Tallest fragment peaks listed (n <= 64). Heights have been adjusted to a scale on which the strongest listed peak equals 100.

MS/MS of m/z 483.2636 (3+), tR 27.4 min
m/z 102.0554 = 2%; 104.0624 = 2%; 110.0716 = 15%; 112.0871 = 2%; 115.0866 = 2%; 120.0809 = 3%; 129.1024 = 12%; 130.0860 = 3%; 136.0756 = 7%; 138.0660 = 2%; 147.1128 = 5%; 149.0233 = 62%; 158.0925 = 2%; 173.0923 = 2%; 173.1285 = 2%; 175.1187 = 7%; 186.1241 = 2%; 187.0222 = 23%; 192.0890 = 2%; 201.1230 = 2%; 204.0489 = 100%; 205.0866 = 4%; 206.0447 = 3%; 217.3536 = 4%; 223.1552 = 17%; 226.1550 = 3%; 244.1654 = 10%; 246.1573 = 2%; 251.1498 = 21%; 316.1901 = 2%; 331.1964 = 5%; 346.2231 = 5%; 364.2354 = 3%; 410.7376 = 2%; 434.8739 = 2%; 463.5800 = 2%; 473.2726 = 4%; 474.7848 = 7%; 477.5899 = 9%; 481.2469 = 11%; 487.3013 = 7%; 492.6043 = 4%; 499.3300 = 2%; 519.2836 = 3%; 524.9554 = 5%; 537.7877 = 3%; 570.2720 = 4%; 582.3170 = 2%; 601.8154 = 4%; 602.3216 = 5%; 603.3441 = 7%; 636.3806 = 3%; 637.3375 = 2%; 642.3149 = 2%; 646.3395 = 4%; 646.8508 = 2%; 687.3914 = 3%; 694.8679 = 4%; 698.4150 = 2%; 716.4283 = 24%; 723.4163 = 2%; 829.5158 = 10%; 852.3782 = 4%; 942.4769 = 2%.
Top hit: RQIRYEDLQAR (confidence 90%)
Modified residues: none
Calculated monoisotopic mass: 1446.7692 Da
Precursor mass error: -0.1 ppm
Explained intensity: 14%
Bonds covered: 7 of 10
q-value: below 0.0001
Protein: Tripartite motif-containing 12C (Trim12c, D3Z3L3)
Position in protein: 318-328
Taxon: Mus musculus
Fragment annotation: Imm-E 102.0554 | Imm-R-NH3 112.0871 | Imm-Y 136.0756 | y1-NH3 158.0925 | y1 175.1187 | y2 246.1573 | prec-NH3+++ 477.5899 | b7++ 481.2469 | y4 487.3013 | b8++ 537.7877 | y9++ 582.3170 | b9++ 601.8154 | y5 602.3216 | b10++ 637.3375 | y10++ 646.3395

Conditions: Sample source (organism): Mus musculus. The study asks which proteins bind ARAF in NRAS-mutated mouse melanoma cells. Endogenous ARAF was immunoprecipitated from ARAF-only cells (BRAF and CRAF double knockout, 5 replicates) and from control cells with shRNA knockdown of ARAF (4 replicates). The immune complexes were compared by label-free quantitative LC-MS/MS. The sample: strain: NRAS-mutated mouse melanoma cells; material: cultured melanoma cells; medium: HAM F-12 with 10% fetal bovine serum; extract: anti-ARAF immunoprecipitation, on-bead tryptic digest. Enzymatic digestion was performed using trypsin. Acquired on Q Exactive HF-X with HCD.